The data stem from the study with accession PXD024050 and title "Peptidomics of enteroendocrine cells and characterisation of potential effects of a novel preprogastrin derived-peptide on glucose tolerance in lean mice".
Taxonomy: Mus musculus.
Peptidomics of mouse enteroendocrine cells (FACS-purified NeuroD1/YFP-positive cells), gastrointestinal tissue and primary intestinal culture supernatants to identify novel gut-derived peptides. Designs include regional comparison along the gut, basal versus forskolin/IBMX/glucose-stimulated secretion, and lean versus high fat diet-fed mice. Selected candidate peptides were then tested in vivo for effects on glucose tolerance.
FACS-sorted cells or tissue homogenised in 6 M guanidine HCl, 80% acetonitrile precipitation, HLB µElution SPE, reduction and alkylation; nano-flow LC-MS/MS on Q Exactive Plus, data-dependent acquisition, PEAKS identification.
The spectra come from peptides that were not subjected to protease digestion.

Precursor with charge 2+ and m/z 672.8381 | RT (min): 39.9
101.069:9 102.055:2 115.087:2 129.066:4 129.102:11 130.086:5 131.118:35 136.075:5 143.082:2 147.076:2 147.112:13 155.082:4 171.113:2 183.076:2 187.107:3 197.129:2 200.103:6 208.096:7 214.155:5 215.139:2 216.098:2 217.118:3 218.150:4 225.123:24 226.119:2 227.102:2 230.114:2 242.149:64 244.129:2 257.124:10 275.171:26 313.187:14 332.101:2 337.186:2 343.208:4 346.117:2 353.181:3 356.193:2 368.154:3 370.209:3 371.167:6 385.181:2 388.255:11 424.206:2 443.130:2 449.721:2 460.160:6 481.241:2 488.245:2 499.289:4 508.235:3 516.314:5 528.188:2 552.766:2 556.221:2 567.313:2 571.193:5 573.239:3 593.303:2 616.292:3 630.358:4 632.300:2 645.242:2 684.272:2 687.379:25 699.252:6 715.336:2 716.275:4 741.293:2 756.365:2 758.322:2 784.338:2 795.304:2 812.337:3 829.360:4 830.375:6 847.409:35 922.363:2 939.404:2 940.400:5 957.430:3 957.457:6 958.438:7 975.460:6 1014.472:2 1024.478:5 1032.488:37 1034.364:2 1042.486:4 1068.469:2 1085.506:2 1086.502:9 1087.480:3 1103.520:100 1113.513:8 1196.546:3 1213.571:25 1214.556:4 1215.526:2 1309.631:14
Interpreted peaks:
101.07,immonium Q
129.07,int(AG)
129.10,y1-H2O
130.09,y1-NH3
147.11,y1
171.11,int(IG)
200.10,int(QA)
214.16,a2
218.15,y2
225.12,b2-NH3
242.15,b2
257.12,int(QAG)
275.17,y3
313.19,b3
332.10,int(C[Carbamidomethyl]GN)
346.12,int(GQC[Carbamidomethyl])
353.18,b4-NH3
356.19,int(NQI)
370.21,b4
385.18,int(QAGQ)
388.26,y4
424.21,y8^2
460.16,int(QC[Carbamidomethyl]GN)
481.24,b5-NH3
499.29,y5-NH3
508.24,y10-NH3^2
516.31,y5
616.29,y12^2
630.36,y6
687.38,y7
812.34,b8-NH3
829.36,b8
830.38,y8-NH3
847.41,y8
939.40,b9-H2O
940.40,b9-NH3
957.43,b9
958.44,y9-NH3
975.46,y9
1032.49,y10
1086.50,y11-NH3
1103.52,y11
1214.56,y12-NH3
Candidate: IQAGQC[Carbamidomethyl]GNQIGAK, 0.50; or LQAGQC[Carbamidomethyl]GNQIGAK, 0.50
Neutral mass: 1343.662 Da